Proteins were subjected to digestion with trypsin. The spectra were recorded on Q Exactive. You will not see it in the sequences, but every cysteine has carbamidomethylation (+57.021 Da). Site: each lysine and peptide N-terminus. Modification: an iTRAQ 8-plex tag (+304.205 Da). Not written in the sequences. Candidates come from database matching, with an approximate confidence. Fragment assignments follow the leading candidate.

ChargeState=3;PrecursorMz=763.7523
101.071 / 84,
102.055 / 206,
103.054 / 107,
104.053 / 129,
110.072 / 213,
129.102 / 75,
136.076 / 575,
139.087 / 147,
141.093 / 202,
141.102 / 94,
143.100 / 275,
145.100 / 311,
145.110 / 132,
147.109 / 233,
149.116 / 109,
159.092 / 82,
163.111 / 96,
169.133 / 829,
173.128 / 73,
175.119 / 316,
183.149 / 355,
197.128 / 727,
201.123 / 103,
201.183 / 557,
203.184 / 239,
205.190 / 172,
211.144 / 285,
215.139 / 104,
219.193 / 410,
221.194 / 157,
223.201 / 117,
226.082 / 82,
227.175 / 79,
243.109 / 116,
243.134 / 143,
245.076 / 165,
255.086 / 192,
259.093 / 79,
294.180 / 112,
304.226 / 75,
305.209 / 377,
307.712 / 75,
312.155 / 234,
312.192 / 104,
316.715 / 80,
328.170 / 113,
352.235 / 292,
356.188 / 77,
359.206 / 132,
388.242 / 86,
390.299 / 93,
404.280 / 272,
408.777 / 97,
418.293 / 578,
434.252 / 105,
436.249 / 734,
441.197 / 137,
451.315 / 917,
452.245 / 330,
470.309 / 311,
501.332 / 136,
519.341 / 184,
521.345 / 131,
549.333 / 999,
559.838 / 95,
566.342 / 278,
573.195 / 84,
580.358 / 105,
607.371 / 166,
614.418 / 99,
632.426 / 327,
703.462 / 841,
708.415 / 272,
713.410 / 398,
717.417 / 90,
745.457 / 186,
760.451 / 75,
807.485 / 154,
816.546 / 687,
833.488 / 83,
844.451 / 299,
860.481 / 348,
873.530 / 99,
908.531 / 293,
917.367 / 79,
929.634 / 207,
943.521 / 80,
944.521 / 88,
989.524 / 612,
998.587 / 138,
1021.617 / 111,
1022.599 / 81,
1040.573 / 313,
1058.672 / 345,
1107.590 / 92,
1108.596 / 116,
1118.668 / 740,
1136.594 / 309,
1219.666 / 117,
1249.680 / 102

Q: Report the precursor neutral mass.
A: Take the m/z, subtract 1.00728, multiply what remains by 3, and you get 2288.235 Da.

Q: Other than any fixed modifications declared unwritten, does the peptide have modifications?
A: No, there is none to report.

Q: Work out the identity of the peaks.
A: 549.333 [b2+], 451.315 [y1+], 436.249 [b1+], 989.524 [b6+], 713.410 [y3+], 305.209 [cleaved tag], 860.481 [b5+], 1040.573 [y6+], 1136.594 [b7+], 844.451 [y4+], 566.342 [y2+], 312.155 [internal PVD], 102.055 [Imm-E], 745.457 [b4+], 441.197 [internal PVDE], 521.345 [a2+], 104.053 [Imm-M], 1108.596 [a7+], 328.170 [internal PVM], 1249.680 [b8+], 944.521 [y5+ 13C], 943.521 [y5+]

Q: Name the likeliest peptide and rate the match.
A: MLPVDEFLPVMFDK (0.99)

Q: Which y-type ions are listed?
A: y1, y2, y3, y4, y5 and y6.